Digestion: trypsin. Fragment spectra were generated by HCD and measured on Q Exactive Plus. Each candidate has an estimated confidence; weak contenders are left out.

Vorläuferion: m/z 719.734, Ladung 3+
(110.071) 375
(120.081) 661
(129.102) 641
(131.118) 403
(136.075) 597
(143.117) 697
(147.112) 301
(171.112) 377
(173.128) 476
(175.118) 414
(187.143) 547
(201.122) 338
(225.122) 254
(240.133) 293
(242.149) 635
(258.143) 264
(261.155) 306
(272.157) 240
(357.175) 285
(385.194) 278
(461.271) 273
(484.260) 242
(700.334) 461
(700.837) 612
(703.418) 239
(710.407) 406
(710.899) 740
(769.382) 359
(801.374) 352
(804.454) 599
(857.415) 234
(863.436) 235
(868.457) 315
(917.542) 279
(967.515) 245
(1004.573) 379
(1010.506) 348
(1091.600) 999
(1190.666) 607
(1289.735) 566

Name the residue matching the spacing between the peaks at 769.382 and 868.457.
Taking the difference yields 99.075, in agreement with valine (V), residue mass 99.068.

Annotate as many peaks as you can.
129.10 -> y1-H2O, 147.11 -> y1, 225.12 -> b2-NH3, 242.15 -> b2, 261.16 -> y2, 357.18 -> b3, 461.27 -> y4, 703.42 -> y5, 769.38 -> b7, 804.45 -> y6, 868.46 -> b8, 917.54 -> y7, 967.52 -> b9, 1004.57 -> y8, 1091.60 -> y9, 1190.67 -> y10, 1289.74 -> y11

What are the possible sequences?
LQDLNNAVVVSSLTK[GG]SLNK
Reliability: 99%

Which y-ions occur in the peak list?
y1, y2, y4, y5, y6, y7, y8, y9, y10 and y11.

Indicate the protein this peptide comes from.
Ubiquitin-activating enzyme E1 1 (UBA1, P93028), residues 158 to 176; number of other genes with the same peptide: 2.